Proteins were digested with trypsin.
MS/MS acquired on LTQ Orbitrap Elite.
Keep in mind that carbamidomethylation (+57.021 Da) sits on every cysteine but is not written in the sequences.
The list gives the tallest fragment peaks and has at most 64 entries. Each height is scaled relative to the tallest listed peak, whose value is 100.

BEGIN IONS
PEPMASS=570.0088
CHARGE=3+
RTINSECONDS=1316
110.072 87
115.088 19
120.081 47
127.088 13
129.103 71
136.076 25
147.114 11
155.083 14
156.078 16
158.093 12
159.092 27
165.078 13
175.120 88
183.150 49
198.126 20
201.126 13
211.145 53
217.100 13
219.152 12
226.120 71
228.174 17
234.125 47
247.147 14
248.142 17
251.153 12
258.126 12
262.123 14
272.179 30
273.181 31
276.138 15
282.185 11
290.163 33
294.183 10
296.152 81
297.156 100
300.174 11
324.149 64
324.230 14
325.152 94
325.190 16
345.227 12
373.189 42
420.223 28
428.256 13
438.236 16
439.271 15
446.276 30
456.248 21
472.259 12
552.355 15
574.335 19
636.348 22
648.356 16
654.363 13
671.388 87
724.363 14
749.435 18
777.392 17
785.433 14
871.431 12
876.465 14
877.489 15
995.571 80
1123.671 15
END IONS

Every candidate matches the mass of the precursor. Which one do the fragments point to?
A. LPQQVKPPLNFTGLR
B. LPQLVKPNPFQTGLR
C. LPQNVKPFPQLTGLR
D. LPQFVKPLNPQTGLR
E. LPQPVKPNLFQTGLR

D, peptide LPQFVKPLNPQTGLR.

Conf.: very strong, 99%
Ion assignments:
mz,ion
120.08,Imm-F
158.09,y1-NH3
175.12,y1
183.15,a2
211.15,b2
325.19,int(PLN)
345.23,y3
373.19,int(PQF)
446.28,y4
472.26,int(PQFV)
574.34,y5
654.36,y6-NH3
671.39,y6
749.44,y13^2+
785.43,y7
995.57,y9
1123.67,y10